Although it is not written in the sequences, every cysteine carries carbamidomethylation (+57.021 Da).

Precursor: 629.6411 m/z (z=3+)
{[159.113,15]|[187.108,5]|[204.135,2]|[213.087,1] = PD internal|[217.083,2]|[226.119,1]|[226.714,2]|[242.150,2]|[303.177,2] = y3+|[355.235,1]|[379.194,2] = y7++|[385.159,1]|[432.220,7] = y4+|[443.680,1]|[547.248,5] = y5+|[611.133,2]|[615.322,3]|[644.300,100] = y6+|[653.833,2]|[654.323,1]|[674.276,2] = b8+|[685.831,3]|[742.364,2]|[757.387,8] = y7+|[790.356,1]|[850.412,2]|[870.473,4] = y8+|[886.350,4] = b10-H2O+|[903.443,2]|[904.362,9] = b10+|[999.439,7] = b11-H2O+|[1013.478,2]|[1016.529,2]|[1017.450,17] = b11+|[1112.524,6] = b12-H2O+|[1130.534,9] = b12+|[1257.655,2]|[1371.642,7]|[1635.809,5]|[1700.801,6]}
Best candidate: GGGSSQAETELLIPDEAGR
Reliability: 0.90
Elemental formula: C77H127N23O32 | Precursor mass error: -0.1 ppm | Observed mass: 1885.901 Da | Residues the ladder does not order: G1-E8, T9-E10, A17-R19

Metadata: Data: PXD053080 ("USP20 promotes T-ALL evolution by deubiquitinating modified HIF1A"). Sample: Homo sapiens. Conditions of this sample: material: cell lysate immunoprecipitate; genotype: USP20-Flag overexpression; treatment: anti-Flag (USP20-Flag) pull-down. Proteolysis was carried out with trypsin. MS/MS acquired on Orbitrap Exploris 480. Where isotope peaks gave a fragment's charge, it was converted to its singly charged m/z.